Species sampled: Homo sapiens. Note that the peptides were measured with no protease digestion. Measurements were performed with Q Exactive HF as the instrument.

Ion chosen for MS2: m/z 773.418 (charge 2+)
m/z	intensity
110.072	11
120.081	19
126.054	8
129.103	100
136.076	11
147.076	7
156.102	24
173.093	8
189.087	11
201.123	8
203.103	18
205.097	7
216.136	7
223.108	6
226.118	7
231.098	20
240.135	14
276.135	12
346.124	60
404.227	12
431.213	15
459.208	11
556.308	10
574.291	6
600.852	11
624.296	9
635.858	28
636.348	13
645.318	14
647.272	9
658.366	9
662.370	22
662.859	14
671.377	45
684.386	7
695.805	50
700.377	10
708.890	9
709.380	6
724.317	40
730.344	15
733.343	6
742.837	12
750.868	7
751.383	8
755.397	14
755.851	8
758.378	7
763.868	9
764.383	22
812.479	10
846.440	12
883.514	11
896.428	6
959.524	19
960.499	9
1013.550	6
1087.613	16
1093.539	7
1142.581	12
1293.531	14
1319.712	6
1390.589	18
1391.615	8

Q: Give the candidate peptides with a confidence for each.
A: TEDIKLNKAEKAW (99%)

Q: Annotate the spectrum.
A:
- 203.103: a2
- 205.097: y1
- 231.098: b2
- 276.135: y2
- 346.124: b3
- 404.227: y3
- 431.213: a4
- 459.208: b4
- 600.852: y10++
- 635.858: b11++
- 658.366: y11++
- 662.370: b12-H2O++
- 662.859: b12-NH3++
- 671.377: b12++
- 700.377: b6
- 846.440: y7
- 959.524: y8
- 1013.550: b9
- 1087.613: y9
- 1142.581: b10

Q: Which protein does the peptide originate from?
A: Eukaryotic translation initiation factor 4 gamma 1 (EIF4G1, Q04637), residues 722 to 734.

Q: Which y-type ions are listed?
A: y1, y2, y3, y7, y8, y9, y10 and y11.